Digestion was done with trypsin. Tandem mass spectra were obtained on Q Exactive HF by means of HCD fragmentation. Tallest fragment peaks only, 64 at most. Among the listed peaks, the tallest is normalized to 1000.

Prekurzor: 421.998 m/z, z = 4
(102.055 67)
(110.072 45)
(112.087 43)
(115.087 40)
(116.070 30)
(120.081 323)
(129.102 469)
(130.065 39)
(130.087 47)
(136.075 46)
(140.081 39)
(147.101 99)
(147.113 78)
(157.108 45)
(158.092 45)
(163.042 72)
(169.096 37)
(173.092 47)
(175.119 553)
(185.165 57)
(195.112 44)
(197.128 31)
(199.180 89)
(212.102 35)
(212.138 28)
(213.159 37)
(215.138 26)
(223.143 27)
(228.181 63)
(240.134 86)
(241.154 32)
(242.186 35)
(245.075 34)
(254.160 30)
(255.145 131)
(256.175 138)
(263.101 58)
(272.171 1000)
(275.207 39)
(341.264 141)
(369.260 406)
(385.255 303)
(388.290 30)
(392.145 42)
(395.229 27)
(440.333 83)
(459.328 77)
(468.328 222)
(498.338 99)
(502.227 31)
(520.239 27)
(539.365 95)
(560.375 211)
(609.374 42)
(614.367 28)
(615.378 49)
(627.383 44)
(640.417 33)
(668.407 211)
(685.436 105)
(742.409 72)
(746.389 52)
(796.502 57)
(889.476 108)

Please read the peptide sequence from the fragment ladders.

The precursor is at m/z 421.998, its charge is 4+, and its neutral mass is 1683.963 Da.

Beginning at water plus a proton (19.018), read the y ions from the C-terminus:
y1 175.119: +156.101 = R
y2 272.171: +97.052 = P
y3 385.255: +113.084 = L/I
y4 498.338: +113.083 = L/I
y5 627.383: +129.045 = E
y6 742.409: +115.026 = D
y7 889.476: +147.067 = F
From the final y ion to the whole peptide (MH+): 795.49 = a gap (residues unknown)

b series read N-terminus first; origin at a proton (1.007):
b2 256.175: +255.168 = possibly R + V
b3 369.260: +113.085 = L/I
b4 468.328: +99.068 = V
b5 539.365: +71.037 = A
b6 668.407: +129.042 = E
b7 796.502: +128.095 = K

Putting the steps together: [gap 255.168]LVAEKFDELLPR. This is not a full sequence. Each L may be isoleucine.

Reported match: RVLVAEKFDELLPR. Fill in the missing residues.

255.168 Da is RV, whose residues add up to 255.170.
Peptide mass: 1683.967 Da (calculated).

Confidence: very high
Interpreted peaks:
mz,ion
272.171,y2
175.119,y1
369.260,b3
120.081,b2-NH3^2
385.255,y3
468.328,b4
668.407,b6
341.264,a3
256.175,b2
255.145,y2-NH3
889.476,y7
498.338,y4
539.365,b5
440.333,a4
742.409,y6
102.055,imm. E
228.181,a2
263.101,int(FD)
185.165,int(VL-CO)
796.502,b7
158.092,y1-NH3
157.108,y1-H2O
627.383,y5
112.087,imm. R-NH3
392.145,int(FDE)
609.374,y5-H2O
213.159,int(VL)
245.075,int(DE)
640.417,a6
254.160,y2-H2O
520.239,int(EKFD)